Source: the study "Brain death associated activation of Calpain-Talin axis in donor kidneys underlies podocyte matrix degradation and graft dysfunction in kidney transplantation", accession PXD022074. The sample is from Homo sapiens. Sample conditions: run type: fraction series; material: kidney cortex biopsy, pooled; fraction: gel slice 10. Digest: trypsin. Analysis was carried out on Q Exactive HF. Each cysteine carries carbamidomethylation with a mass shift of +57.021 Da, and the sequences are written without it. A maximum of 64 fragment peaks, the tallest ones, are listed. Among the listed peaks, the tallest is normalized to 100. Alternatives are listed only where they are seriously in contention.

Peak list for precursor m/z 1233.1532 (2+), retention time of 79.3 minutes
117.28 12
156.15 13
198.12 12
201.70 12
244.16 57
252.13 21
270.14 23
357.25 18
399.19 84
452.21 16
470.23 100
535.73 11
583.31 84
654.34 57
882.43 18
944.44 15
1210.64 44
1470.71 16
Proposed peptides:
  (ac)-NLEALALDLMEPEQAVDLTLPK (weak)
Peak assignments:
  244.16 y2
  252.13 b2-H2O
  270.14 b2
  357.25 y3
  399.19 b3
  452.21 b4-H2O
  470.23 b4
  583.31 b5
  654.34 b6